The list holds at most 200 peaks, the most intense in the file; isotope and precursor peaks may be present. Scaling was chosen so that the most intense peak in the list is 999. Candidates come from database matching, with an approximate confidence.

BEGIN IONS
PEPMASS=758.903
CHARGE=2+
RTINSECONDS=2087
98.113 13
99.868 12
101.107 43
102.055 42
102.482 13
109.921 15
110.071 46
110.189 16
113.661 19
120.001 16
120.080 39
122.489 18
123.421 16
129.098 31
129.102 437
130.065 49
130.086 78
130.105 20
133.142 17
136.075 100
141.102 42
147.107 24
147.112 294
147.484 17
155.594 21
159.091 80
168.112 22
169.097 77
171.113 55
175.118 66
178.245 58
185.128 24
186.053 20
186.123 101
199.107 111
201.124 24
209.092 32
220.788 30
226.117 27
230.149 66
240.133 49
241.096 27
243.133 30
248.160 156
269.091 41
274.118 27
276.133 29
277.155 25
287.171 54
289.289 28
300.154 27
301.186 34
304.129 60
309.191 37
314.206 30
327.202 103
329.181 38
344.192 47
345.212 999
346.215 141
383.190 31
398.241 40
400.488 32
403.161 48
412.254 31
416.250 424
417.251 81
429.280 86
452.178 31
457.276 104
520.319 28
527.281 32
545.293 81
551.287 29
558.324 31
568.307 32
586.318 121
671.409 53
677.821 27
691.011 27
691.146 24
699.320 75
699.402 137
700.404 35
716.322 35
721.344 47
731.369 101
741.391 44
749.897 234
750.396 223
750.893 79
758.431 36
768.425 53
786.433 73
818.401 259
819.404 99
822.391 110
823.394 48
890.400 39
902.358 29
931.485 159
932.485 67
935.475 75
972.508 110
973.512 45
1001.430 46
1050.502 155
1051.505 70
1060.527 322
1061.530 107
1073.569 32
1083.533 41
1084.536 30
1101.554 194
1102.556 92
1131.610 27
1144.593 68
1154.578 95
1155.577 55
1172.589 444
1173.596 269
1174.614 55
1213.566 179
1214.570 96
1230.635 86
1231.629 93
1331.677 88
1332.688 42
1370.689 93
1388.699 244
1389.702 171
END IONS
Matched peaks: 147.112 y1; 248.160 y2; 345.212 y3; 416.250 y4; 545.293 y5; 731.369 y6; 818.401 y7; 931.485 y8; 1060.527 y9; 1230.635 y11; 1331.677 y12; 1388.699 y13; 186.123 b2; 287.171 b3; 344.192 b4; 457.276 b5; 586.318 b6; 699.402 b7; 786.433 b8; 972.508 b9; 1101.554 b10; 1172.589 b11; 1370.689 b13; 129.102 y1-H2O; 130.086 y1-NH3; 230.149 y2-H2O; 327.202 y3-H2O; 398.241 y4-H2O; 527.281 y5-H2O; 168.112 b2-H2O; 169.097 b2-NH3; 568.307 b6-H2O; 768.425 b8-H2O; 1083.533 b10-H2O; 1154.578 b11-H2O; 101.107 a1; 429.280 a5; 558.324 a6; 671.409 a7; 1144.593 a11; 749.897 prec-H2O 2+; 171.113 int GI; 199.107 int PT; 201.124 int LS; 243.133 int IE; 274.118 int SW; 300.154 int GIE; 329.181 int GTGI; 403.161 int SWE; 102.055 E immonium; 159.091 W immonium; 130.105 y1-H2O iso1; 346.215 y3 iso1; 417.251 y4 iso1; 700.404 b7 iso1; 750.396 prec-H2O 2+ iso1; 750.893 prec-H2O 2+ iso2; 819.404 y7 iso1; 932.485 y8 iso1; 973.512 b9 iso1; 1061.530 y9 iso1; 1084.536 b10-H2O iso1; 1102.556 b10 iso1; 1155.577 b11-H2O iso1; 1173.596 b11 iso1; 1231.629 y11 iso1; 1332.688 y12 iso1; 1389.702 y13 iso1
Ranked matches:
1. KGTGIELSWEAPTK: possible, 50%
2. KGTGIEISWEAPTK: possible, 50%
Mass alone cannot separate the I and L versions.
Precursor neutral mass: 1515.791 Da

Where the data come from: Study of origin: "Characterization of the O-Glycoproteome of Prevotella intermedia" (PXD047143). Sample from Prevotella intermedia ATCC 25611 = DSM 20706. Sample conditions: strain: ATCC 25611. Protease: trypsin. Instrument | Orbitrap Fusion Lumos.